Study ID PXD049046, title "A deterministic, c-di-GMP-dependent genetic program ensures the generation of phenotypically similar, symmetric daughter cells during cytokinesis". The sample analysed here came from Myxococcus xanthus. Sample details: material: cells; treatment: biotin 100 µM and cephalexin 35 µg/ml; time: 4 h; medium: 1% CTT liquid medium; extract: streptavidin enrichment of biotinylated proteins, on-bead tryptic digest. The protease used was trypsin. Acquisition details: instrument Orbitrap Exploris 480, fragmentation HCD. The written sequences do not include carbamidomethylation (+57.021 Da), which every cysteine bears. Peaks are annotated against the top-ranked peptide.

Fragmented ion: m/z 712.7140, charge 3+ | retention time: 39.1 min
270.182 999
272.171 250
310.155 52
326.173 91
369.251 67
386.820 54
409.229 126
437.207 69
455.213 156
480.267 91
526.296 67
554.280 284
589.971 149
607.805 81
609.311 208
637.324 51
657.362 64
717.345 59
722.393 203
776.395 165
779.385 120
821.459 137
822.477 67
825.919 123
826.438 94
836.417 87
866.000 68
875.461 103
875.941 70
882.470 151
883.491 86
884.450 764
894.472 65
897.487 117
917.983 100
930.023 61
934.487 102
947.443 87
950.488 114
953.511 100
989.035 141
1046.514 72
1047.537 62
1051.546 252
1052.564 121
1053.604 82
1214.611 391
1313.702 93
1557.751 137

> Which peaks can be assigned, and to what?
272.171 is y2+ +PR, 409.229 is y3+ +H, 480.267 is y4+ +A, 609.311 is y5+ +E, 722.393 is y6+ +L, 821.459 is y7+ +V, 950.488 is y8+ +E, 1051.546 is y9+ +T, 1214.611 is y10+ +Y, 607.805 is y10++, 1313.702 is y11+ +V, 1557.751 is y13+ +DE, 779.385 is y13++, 884.450 is y15++ +PL, 270.182 is b3+ +GVL, 369.251 is b4+ +V, 875.941 is y15-NH3++, 326.173 is PLD internal, 455.213 is PLDE internal, 554.280 is PLDEV internal, 717.345 is PLDEVY internal

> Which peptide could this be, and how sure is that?
  GVLVPLDEVYTEVLEAHPR: 99%

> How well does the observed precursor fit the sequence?
Theoretical m/z 712.7160; mass error -2.9 ppm.

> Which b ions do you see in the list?
b3 and b4.

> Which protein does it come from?
Uncharacterized protein (MXAN_0048, Q1DG92), residues 35 to 53.